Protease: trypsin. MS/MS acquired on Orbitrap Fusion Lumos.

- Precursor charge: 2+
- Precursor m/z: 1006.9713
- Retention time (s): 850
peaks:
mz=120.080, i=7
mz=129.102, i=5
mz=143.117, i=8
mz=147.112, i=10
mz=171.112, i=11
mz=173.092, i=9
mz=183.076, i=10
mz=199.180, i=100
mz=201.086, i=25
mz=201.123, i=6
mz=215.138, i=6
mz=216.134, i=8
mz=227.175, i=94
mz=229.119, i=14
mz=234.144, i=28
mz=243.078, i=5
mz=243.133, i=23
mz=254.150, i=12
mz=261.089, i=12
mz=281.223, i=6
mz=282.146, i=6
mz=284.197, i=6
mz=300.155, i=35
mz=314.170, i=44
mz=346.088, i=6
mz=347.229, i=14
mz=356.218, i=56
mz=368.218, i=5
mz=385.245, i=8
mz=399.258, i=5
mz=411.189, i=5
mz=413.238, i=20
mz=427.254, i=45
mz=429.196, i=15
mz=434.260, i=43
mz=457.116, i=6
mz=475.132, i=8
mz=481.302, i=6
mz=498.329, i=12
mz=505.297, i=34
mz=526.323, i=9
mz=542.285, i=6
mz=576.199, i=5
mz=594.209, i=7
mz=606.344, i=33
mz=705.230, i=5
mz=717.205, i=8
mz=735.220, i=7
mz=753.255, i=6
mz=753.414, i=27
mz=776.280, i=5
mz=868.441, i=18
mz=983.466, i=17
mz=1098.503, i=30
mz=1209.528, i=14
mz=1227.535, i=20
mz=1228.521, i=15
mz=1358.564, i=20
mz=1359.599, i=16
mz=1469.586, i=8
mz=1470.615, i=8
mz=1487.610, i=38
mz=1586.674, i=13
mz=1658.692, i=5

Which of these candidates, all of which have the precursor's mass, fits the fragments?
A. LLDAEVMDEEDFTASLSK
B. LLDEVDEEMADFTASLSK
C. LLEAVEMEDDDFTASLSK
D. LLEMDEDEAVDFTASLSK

C
The number of matched b and y ions is 11 for A, 9 for B, 17 for C and 10 for D.

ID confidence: confident
Ion assignments: 199.180 a2+ | 227.175 b2+ | 356.218 b3+ | 427.254 b4+ | 314.170 int LEA | 434.260 y4+ | 1487.610 y13+ | 300.155 int EAV | 505.297 y5+ | 606.344 y6+ | 234.144 y2+ | 753.414 y7+ | 201.086 int EA | 243.133 int LE | 413.238 int LEAV | 1227.535 y11+ | 1358.564 y12+ | 868.441 y8+ | 983.466 y9+ | 429.196 int EAVE | 1209.528 y11-H2O+ | 229.119 int VE | 347.229 y3+ | 1586.674 y14+ | 261.089 int EM | 498.329 a5+ | 171.112 int AV | 147.112 y1+ | 183.076 int EA-H2O | 526.323 b5+ | 173.092 int TA | 216.134 y2-H2O+ | 475.132 int EDDD | 143.117 int AV-CO | 120.080 imm. F | 201.123 int SL | 346.088 int DDD | 215.138 int LE-CO | 282.146 int EAV-H2O | 399.258 a4+ | 129.102 y1-H2O+ | 243.078 int EM-H2O